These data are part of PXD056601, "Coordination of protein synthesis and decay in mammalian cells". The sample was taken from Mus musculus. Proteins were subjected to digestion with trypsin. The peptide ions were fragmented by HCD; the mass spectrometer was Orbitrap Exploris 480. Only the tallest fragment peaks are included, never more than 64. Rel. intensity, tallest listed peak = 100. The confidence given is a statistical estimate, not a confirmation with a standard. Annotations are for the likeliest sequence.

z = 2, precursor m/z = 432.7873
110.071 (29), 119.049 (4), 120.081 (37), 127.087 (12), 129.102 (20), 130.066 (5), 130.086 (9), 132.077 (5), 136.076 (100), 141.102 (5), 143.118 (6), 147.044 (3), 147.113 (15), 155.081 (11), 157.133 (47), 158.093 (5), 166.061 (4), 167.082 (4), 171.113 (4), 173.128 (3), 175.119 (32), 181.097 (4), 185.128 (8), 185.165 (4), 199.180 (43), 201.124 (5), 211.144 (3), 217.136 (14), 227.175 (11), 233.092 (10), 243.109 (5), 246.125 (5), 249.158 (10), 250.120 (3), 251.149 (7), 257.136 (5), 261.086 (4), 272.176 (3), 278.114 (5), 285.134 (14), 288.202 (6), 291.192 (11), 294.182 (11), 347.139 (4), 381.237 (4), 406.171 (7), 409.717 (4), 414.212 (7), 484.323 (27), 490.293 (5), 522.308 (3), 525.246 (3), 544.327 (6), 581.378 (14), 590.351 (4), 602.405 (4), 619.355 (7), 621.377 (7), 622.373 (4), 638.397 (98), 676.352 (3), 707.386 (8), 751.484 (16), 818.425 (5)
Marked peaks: 638.397 y6; 199.180 a2; 175.119 y1; 484.323 y4; 751.484 y7; 581.378 y5; 291.192 y5++; 227.175 b2; 621.377 y6-NH3; 158.093 y1-NH3
First choice: LLGPPLVR, probability 99%
Calculated mass: 863.5593 Da
Share of listed intensity explained: 33%
Organism: Mus musculus
Precursor neutral mass: 863.560 Da